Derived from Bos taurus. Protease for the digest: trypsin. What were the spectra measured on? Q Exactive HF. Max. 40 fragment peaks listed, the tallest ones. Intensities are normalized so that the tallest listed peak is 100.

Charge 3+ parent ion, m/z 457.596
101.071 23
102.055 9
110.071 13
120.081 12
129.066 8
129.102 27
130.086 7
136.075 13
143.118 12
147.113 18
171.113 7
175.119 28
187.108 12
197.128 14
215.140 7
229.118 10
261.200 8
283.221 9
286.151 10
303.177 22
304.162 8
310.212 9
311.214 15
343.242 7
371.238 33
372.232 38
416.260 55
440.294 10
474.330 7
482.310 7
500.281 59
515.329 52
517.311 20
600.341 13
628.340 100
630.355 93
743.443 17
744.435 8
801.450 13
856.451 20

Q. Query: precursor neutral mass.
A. 1369.766 Da, obtained as 3 × (m/z − 1.00728).

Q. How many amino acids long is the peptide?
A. 11 residues long.

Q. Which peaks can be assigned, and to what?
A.
y1 +R: 175.119
y2 +Q: 303.177
y3 +I: 416.260
y4 +V: 515.329
y5 +D: 630.355
y6 +I: 743.443
b3 +RTL: 371.238
b4 +E: 500.281
b5 +Q: 628.340
b7 +ID: 856.451
y2-17: 286.151
a3: 343.242
a5: 600.341
int. TL-18: 197.128
int. TL: 215.140
int. ID: 229.118
imm. Q: 101.071
imm. E: 102.055

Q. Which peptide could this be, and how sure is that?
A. RTLEQIDVIQR
Probability correct: 0.99

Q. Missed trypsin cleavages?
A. 1, namely after R1.